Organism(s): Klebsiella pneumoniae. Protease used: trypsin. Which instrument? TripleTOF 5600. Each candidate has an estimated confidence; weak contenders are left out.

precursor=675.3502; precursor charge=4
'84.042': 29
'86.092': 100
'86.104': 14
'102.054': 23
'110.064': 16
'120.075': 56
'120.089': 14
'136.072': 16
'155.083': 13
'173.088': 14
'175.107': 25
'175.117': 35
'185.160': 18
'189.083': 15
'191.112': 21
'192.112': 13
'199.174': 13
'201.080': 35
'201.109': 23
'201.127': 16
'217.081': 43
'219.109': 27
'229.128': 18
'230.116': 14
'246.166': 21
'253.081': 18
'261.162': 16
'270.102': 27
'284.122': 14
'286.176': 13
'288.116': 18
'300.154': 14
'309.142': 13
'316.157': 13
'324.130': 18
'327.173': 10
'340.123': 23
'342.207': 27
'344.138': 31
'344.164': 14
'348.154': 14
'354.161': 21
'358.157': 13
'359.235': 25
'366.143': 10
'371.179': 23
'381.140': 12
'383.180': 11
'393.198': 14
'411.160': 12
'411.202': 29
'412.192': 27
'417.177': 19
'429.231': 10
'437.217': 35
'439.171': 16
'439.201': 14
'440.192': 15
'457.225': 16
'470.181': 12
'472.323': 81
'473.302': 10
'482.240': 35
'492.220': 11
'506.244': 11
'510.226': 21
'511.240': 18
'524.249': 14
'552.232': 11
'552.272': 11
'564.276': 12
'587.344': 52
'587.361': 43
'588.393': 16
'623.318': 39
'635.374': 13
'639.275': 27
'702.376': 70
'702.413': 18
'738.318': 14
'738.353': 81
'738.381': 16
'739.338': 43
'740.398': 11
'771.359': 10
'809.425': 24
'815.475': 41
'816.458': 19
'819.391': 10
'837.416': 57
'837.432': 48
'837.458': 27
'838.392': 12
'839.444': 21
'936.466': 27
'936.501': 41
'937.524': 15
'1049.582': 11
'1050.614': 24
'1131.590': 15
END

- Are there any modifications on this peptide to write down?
  No, nothing to report.

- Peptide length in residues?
  Residue count: 25.

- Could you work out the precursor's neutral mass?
  Taking the proton mass 1.00728 off the m/z and then multiplying by 4 gives 2697.372 Da.

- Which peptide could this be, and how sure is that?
  * VSDHALDVVLFAEATDAELDDILAR | 99%

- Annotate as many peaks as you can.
  175.117 [y1], 359.235 [y3], 472.323 [y4], 587.344 [y5], 702.376 [y6], 815.475 [y7], 439.201 [b4], 510.226 [b5], 623.318 [b6], 738.353 [b7], 837.416 [b8], 936.466 [b9], 1049.582 [b10], 229.128 [y2-NH3], 342.207 [y3-NH3], 284.122 [b3-H2O], 492.220 [b5-H2O], 819.391 [b8-H2O], 288.116 [internal ATD], 300.154 [internal ALD], 324.130 [internal DHA], 340.123 [internal SDH], 348.154 [internal FAE], 411.160 [internal SDHA], 437.217 [internal DHAL], 457.225 [internal LDDI], 102.054 [immonium E]

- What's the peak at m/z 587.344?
  The signal at m/z 587.344 corresponds to y5, namely the last 5 residues (DILAR), charge 1+.

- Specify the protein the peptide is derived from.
  Uronate isomerase (uxaC_2, A0A2X3CLP1), residues 159 to 183 (shared; other genes: 3).

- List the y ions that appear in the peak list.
  y1, y3, y4, y5, y6 and y7.

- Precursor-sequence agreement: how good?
  Expected m/z 675.3447; deviation +8.1 ppm.